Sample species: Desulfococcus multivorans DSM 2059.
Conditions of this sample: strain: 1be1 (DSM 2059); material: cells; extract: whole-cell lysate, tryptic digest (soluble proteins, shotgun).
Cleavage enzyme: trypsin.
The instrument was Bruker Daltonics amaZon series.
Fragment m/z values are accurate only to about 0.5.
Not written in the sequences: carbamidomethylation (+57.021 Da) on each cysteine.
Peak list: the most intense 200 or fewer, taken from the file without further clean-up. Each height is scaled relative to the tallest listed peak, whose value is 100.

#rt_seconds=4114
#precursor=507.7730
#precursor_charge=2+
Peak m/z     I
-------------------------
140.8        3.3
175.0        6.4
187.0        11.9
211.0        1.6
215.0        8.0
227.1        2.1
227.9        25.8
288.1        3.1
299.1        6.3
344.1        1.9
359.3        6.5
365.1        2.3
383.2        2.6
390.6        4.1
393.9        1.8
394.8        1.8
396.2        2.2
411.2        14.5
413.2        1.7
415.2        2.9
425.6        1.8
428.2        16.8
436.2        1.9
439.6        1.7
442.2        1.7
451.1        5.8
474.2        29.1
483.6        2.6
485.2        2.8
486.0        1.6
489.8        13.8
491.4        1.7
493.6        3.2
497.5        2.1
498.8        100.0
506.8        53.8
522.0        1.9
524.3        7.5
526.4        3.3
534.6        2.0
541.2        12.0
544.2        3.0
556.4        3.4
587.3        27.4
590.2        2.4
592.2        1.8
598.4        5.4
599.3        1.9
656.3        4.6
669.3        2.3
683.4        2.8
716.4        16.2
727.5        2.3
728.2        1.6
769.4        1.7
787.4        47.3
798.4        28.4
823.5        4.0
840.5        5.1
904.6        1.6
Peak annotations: 175.0 (y_1 +R) | 288.1 (y_2 +I) | 359.3 (y_3 +A) | 474.2 (y_4 +D) | 587.3 (y_5 +L) | 716.4 (y_6 +E) | 787.4 (y_7 +A) | 227.9 (b_2 +LN) | 299.1 (b_3 +A) | 428.2 (b_4 +E) | 541.2 (b_5 +L) | 656.3 (b_6 +D) | 727.5 (b_7 +A) | 840.5 (b_8 +I) | 411.2 (b_4-NH3) | 524.3 (b_5-NH3) | 823.5 (b_8-NH3) | 498.8 (prec-H2O++)
Hits:
1. LNAELDAIR (99%)
Calculated monoisotopic mass: 1013.5506 Da | Explained intensity: 62% | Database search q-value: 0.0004 | Taxon: Desulfococcus multivorans | Order not shown by the fragments: L1-N2